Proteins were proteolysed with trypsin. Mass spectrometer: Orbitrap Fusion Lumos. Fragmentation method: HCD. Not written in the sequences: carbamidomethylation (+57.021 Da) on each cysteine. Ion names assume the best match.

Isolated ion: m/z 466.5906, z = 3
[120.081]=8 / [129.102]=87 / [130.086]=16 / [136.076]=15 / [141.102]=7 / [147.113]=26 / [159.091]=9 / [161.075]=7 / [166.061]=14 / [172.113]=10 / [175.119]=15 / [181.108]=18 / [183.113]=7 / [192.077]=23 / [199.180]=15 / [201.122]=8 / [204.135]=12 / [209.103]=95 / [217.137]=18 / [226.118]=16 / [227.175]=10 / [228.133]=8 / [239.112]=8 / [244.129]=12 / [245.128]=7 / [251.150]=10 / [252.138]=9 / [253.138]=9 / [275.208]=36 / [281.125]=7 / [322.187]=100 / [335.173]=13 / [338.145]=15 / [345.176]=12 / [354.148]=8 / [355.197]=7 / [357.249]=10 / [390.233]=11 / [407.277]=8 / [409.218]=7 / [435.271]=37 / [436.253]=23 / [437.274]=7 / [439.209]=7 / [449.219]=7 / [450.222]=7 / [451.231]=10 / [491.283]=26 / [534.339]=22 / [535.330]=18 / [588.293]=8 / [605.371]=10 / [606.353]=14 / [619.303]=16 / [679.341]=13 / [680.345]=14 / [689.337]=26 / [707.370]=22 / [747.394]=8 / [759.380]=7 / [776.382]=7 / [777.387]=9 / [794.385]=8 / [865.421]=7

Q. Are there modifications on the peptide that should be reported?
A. No, nothing to report.

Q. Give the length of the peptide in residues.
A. 13 residues in total.

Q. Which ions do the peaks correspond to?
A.
mz,ion
322.187,b3
209.103,b2
129.102,y1-H2O
435.271,b4
275.208,y2
491.283,y4
147.113,y1
534.339,b5
181.108,a2
130.086,y1-NH3
679.341,y6
345.176,internal-TDK
390.233,y3
605.371,b6
407.277,a4

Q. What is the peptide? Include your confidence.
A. AHLIVANGMTDKK
Confidence: firm

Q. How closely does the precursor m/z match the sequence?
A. The theoretical value, m/z 466.5905, yields a relative error of +0.2 ppm.

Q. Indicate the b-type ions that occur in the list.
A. b2, b3, b4, b5 and b6.

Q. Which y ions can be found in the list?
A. y1, y2, y3, y4 and y6.